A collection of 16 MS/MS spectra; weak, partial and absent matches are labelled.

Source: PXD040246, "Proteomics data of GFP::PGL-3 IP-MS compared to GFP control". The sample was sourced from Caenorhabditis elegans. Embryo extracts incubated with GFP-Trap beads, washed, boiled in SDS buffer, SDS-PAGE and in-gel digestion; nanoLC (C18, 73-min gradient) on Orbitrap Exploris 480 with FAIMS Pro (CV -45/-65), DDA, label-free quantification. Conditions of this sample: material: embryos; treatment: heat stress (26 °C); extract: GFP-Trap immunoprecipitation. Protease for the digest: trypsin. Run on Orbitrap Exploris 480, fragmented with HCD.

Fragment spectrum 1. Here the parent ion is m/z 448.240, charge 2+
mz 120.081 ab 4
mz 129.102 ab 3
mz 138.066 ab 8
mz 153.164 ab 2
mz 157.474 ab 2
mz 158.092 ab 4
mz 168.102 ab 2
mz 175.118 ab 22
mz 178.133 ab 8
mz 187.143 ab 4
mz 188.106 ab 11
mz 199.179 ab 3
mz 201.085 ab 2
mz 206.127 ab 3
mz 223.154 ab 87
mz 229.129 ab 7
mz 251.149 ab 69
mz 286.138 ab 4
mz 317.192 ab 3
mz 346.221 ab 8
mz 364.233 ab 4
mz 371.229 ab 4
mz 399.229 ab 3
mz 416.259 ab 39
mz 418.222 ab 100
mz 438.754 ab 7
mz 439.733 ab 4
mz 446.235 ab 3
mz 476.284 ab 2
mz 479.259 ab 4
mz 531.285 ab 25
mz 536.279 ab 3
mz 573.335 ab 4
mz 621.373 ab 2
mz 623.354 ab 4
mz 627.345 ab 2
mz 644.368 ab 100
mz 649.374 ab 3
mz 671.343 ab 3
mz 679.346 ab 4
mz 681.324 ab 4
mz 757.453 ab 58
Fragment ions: no assignments
Top hit: none found

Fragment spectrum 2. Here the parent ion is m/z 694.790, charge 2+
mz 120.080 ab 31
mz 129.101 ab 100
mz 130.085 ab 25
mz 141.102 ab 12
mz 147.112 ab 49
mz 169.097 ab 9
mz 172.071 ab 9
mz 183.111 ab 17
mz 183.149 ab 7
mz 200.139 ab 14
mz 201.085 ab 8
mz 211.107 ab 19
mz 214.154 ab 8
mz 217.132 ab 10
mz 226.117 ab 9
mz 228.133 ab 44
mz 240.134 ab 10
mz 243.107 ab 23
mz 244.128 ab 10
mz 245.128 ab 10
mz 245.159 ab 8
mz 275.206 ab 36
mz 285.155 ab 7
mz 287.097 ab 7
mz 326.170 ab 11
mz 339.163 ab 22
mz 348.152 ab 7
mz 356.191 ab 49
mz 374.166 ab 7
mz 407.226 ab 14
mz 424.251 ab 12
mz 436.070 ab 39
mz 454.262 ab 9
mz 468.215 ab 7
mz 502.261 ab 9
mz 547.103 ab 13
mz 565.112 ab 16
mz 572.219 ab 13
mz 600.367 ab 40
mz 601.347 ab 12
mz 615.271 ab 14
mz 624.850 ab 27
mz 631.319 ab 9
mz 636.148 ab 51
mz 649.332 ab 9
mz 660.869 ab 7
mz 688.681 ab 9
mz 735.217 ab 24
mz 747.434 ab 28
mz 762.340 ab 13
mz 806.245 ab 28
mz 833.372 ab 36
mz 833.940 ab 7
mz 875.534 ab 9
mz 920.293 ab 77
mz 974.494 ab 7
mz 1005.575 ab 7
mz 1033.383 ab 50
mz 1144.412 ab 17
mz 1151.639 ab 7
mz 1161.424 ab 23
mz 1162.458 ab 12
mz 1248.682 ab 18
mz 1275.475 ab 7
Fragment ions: no assignments
Top hit: not identified

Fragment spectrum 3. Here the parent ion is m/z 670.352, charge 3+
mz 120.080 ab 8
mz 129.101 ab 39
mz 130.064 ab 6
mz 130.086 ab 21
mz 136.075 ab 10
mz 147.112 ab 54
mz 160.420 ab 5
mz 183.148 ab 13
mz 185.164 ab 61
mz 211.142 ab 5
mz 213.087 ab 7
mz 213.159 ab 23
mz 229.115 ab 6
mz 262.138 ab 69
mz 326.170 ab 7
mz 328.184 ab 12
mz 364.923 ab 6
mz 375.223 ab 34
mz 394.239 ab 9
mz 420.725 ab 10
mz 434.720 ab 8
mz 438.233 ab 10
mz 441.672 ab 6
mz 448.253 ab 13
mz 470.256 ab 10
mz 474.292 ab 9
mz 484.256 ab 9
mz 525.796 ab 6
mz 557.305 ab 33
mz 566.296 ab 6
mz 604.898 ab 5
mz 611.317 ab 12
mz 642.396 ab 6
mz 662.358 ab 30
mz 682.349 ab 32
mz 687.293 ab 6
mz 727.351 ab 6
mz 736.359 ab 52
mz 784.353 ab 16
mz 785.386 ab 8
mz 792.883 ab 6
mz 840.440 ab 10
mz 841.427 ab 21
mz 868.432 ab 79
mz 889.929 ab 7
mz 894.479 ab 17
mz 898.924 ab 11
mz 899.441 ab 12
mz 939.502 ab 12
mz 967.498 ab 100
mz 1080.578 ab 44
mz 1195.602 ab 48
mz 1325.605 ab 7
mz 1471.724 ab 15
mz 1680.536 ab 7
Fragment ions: 147.112 y1 +K; 438.233 y3 +YQ; 566.296 y4 +Q; 1471.724 y12; 736.359 y12^2; 841.427 y14^2 +PL; 213.159 b2 +VI; 328.184 b3 +D; 129.101 y1-H2O; 130.086 y1-NH3; 727.351 y12-H2O^2; 889.929 y15-H2O^2; 185.164 a2; 326.170 internal IDP; 136.075 imm. Y
Top hit: VIDPLPDIDHSQIQYQK 0.90
Chemical formula: C90H141N23O29
Monoisotopic mass: 2008.0266 Da
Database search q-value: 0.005

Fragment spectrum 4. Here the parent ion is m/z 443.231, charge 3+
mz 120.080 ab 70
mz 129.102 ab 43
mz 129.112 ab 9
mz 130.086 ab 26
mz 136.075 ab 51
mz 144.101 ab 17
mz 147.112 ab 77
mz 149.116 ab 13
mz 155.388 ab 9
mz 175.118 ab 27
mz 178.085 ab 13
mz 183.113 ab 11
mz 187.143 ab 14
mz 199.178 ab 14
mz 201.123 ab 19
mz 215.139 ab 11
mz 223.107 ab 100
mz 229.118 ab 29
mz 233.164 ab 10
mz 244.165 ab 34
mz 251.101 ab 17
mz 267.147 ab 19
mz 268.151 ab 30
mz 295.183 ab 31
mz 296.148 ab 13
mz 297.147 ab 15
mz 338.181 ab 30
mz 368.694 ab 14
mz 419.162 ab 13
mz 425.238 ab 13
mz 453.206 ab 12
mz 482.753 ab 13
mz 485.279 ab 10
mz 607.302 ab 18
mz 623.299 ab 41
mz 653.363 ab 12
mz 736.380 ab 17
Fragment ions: 175.118 y1 +R; 623.299 y5; 736.380 y6 +L; 368.694 y6^2; 425.238 y7^2 +L; 482.753 y8^2 +D; 251.101 b2 +SY; 223.107 a2; 129.112 imm. R; 136.075 imm. Y
Top hit: SYIDLLSSHHR 0.90
Chemical formula: C58H90N18O18
Monoisotopic mass: 1326.6680 Da
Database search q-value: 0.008

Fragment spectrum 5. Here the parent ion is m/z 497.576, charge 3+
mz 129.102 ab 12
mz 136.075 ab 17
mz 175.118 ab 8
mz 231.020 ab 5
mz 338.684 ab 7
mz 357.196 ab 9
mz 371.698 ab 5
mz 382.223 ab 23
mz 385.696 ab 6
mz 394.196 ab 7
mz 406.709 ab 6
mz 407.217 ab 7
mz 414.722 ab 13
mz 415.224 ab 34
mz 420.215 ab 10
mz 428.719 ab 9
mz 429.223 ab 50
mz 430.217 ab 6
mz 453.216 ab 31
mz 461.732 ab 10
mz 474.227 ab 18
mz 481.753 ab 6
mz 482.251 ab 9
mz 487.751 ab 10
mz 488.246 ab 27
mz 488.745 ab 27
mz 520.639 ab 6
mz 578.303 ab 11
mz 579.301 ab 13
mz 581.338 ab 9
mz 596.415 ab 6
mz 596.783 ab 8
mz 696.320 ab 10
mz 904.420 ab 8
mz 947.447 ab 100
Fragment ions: no assignments
Top hit: unidentified

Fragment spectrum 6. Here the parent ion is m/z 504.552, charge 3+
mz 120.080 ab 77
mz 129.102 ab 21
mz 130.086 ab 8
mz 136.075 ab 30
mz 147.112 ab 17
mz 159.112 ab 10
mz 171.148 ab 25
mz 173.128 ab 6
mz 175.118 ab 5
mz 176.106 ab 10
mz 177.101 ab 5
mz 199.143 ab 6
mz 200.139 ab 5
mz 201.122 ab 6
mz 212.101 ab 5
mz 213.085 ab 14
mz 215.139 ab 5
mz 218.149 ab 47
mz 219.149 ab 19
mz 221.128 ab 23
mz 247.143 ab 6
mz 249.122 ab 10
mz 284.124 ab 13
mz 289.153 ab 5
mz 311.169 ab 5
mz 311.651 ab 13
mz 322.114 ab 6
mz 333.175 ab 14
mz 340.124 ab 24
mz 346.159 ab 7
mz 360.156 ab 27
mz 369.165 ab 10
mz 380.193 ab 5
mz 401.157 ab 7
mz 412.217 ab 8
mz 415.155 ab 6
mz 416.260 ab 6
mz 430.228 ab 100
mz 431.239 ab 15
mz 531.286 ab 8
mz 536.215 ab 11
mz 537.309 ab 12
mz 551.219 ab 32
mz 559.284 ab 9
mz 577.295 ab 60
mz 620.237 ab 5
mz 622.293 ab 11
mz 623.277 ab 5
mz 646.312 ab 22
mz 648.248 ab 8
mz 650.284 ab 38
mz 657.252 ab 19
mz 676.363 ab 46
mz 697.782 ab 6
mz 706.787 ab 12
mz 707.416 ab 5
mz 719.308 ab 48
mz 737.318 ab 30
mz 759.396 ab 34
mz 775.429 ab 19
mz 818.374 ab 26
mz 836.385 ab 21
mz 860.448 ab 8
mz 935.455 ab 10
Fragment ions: no assignments
Top hit: no peptide assigned

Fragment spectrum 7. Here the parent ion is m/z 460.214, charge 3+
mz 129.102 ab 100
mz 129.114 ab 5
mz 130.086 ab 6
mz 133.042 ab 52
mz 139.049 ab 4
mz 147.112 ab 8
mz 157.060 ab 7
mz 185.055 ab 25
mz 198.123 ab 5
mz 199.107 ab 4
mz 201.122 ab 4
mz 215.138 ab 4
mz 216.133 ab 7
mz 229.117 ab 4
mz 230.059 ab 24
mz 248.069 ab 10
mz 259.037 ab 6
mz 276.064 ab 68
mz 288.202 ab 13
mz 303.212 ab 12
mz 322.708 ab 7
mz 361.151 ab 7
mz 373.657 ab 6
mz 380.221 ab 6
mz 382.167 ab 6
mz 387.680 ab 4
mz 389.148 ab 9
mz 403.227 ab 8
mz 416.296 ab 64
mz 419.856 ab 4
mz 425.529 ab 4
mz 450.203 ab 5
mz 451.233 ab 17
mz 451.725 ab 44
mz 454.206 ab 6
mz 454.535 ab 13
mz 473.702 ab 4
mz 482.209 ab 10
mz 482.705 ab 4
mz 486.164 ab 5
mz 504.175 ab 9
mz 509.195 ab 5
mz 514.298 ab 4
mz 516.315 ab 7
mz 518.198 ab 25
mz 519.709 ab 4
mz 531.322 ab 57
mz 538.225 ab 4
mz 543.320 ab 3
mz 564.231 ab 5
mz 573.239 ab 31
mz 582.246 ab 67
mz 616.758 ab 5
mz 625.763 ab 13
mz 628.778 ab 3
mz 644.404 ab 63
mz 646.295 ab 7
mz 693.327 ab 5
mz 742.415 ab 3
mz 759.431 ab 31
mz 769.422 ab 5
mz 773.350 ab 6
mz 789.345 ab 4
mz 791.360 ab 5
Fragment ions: no assignments
Top hit: no reliable match

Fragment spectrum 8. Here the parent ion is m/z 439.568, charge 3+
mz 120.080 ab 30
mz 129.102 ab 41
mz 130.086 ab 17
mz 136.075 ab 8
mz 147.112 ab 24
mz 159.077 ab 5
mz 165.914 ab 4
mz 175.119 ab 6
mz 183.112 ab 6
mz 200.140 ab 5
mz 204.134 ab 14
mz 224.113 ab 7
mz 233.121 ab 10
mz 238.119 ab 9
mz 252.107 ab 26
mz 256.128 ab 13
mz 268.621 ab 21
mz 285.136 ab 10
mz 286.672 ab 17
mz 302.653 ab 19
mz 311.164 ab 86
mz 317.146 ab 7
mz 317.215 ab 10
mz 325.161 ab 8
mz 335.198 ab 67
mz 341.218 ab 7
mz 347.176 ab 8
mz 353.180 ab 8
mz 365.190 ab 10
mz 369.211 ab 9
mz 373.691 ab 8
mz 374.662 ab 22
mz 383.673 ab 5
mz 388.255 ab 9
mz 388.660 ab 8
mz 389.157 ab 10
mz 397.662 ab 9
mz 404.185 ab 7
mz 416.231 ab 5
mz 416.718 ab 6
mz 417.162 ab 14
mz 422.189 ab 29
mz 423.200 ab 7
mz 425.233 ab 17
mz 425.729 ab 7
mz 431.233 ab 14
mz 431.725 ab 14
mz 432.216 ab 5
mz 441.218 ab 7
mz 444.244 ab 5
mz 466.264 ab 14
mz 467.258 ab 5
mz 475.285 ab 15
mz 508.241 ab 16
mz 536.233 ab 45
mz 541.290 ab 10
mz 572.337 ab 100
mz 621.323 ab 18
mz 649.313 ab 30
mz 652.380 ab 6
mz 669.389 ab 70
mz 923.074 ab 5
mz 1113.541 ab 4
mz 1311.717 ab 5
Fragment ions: no assignments
Top hit: unknown

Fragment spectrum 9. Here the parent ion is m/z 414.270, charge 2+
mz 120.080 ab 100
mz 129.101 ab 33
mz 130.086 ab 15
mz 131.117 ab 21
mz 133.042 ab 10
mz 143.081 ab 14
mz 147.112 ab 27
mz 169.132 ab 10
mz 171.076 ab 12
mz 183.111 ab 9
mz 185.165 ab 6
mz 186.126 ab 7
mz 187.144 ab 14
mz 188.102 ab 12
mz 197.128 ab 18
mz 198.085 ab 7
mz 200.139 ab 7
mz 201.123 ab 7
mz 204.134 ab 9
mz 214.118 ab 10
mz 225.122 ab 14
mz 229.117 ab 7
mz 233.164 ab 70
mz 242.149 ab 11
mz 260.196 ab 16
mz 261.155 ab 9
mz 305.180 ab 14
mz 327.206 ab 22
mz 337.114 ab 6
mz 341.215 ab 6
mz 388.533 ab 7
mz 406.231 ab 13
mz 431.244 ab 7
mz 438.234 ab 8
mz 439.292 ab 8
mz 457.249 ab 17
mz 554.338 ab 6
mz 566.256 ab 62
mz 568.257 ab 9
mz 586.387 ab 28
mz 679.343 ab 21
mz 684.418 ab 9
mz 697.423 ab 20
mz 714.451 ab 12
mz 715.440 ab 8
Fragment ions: no assignments
Top hit: unassigned

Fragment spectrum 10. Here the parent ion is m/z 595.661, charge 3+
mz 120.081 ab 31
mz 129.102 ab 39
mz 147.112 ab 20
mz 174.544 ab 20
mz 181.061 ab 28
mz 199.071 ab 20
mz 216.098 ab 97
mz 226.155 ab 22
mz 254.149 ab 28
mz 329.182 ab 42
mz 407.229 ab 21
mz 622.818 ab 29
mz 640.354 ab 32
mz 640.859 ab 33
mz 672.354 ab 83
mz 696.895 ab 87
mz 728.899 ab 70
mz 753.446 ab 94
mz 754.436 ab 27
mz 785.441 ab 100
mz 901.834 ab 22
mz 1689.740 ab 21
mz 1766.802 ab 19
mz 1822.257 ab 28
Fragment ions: no assignments
Top hit: no reliable match

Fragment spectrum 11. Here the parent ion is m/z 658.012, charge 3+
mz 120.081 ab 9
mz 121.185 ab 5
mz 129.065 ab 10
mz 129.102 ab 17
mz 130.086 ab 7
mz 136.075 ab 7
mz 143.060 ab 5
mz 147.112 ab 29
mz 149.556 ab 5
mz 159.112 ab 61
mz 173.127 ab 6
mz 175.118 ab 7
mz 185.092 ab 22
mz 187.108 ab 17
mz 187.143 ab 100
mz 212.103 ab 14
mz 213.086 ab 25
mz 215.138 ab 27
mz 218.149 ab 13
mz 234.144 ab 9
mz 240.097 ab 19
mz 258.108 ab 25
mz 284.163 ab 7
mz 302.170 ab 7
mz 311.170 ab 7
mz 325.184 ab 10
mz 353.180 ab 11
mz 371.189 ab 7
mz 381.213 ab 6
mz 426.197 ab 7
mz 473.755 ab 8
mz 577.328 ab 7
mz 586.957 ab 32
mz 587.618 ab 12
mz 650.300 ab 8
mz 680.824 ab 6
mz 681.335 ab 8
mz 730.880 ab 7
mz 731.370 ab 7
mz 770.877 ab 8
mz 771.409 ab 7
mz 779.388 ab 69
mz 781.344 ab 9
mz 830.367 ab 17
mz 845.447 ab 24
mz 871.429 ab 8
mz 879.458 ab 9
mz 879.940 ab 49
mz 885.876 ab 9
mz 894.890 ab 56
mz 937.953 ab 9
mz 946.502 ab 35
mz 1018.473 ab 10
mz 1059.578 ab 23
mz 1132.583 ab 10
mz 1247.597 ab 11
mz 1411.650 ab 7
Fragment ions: 147.112 y1 +K; 1132.583 y10; 1247.597 y11 +D; 779.388 y14^2 +PNV; 215.138 b2 +TI; 302.170 b3 +S; 129.102 y1-H2O; 130.086 y1-NH3; 770.877 y14-NH3^2; 284.163 b3-H2O; 187.143 a2; 311.170 internal PNV; 325.184 internal LPN; 353.180 internal QLE-H2O; 371.189 internal QLE; 426.197 internal PNVD
Top hit: TISLPNVDSIDDKGQLEK 0.90
Chemical formula: C84H142N22O32
Monoisotopic mass: 1971.0161 Da
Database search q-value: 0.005

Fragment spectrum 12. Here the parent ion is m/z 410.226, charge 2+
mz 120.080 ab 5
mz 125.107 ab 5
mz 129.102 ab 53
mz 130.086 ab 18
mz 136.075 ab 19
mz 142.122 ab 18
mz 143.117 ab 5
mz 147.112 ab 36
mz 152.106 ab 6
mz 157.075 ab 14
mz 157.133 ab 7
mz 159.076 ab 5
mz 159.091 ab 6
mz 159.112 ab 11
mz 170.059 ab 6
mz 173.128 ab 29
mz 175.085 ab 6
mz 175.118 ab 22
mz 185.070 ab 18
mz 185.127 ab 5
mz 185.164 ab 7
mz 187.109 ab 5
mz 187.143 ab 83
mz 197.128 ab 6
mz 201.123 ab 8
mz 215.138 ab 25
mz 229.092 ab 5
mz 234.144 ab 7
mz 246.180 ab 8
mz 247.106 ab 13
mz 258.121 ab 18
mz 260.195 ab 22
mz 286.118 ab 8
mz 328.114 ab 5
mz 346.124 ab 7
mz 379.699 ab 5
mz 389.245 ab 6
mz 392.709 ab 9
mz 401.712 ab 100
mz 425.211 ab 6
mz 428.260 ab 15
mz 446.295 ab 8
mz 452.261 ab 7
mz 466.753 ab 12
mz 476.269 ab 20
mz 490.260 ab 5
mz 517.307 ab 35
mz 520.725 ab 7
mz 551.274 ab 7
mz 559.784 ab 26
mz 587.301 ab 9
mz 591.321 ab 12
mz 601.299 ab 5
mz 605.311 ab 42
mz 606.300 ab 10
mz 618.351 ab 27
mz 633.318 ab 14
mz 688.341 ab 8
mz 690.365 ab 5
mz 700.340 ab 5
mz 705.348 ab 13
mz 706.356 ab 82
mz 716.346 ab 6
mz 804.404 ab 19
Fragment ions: 147.112 y1 +K; 260.195 y2 +I; 476.269 y4 +SE; 605.311 y5 +E; 706.356 y6 +T; 215.138 b2 +LT; 129.102 y1-H2O; 130.086 y1-NH3; 587.301 y5-H2O; 688.341 y6-H2O; 197.128 b2-H2O; 187.143 a2; 401.712 precursor-NH3^2; 328.114 internal ESE-H2O; 346.124 internal ESE
Top hit: LTESEIK 0.65; LTESELK 0.30
Leucine and isoleucine cannot be told apart here.

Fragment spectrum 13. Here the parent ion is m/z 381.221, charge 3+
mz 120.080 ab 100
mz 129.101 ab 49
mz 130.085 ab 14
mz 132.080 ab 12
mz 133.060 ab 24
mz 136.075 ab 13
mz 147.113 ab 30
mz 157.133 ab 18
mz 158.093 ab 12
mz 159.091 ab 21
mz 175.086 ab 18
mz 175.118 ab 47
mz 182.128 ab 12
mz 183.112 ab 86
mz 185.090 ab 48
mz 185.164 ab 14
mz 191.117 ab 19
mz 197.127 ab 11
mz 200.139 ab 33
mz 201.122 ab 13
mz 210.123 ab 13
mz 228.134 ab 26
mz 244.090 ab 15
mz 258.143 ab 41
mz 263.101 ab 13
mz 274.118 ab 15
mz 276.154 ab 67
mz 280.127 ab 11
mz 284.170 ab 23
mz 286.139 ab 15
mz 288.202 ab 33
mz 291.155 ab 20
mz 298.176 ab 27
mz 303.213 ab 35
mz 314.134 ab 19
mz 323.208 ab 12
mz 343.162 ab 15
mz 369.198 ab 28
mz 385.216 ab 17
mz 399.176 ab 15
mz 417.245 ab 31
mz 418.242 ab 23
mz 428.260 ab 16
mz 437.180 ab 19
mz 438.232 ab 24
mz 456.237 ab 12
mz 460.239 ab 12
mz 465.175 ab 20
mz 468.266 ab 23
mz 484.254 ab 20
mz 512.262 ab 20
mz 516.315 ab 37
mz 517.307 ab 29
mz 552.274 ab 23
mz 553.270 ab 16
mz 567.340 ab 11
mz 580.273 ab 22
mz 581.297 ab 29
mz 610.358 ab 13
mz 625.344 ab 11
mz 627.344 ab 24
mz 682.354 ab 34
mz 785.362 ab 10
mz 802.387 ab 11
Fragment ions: 175.118 y1 +R; 303.213 y2 +K; 418.242 y3 +D; 517.307 y4 +V; 399.176 b4; 512.262 b5 +L; 625.344 b6 +L; 158.093 y1-NH3; 120.080 imm. F
Top hit: HFGGLLVDKR 0.90
Chemical formula: C52H84N16O13
Monoisotopic mass: 1140.6404 Da
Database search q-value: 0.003

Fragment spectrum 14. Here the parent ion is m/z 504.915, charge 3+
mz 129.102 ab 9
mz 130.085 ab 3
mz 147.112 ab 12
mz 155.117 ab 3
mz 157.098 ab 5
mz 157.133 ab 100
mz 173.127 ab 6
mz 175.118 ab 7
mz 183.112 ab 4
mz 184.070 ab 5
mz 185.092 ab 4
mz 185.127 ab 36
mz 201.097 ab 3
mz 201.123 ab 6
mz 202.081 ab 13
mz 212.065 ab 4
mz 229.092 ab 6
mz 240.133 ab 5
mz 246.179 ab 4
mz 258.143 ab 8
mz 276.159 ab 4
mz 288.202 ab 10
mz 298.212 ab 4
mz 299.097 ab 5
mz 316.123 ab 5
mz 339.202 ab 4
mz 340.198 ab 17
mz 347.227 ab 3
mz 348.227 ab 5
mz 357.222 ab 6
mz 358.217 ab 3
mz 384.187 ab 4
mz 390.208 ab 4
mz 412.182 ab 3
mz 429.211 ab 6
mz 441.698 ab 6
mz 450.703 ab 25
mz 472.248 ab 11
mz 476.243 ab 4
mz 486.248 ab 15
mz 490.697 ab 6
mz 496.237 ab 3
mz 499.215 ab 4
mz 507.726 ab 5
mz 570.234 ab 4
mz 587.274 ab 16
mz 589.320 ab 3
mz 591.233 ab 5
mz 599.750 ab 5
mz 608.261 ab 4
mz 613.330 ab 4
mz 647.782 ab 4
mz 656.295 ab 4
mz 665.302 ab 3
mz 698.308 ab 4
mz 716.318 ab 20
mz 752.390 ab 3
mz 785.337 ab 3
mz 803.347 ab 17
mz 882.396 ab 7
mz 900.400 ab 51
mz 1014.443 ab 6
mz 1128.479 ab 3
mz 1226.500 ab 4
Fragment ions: no assignments
Top hit: no confident match

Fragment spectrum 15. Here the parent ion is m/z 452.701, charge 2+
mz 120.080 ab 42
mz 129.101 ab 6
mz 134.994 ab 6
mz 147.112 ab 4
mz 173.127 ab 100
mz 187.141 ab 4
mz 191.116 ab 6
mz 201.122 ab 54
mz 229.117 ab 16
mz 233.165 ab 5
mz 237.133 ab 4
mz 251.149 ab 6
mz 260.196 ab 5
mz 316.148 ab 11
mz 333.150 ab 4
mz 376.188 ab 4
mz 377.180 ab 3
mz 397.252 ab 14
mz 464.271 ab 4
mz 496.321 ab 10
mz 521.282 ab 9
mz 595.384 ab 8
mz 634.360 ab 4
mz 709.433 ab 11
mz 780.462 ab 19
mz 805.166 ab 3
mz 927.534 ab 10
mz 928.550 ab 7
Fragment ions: no assignments
Top hit: no confident match

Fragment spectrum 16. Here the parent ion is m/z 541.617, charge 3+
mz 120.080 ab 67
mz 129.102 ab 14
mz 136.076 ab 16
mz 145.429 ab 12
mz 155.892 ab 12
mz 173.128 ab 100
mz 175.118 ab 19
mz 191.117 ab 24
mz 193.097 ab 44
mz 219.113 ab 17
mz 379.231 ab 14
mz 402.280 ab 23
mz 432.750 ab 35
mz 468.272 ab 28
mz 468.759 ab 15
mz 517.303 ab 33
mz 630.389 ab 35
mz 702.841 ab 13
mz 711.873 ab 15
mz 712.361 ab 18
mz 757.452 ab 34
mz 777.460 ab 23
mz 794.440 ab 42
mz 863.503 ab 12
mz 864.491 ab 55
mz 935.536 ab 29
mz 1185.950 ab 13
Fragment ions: no assignments
Top hit: unassigned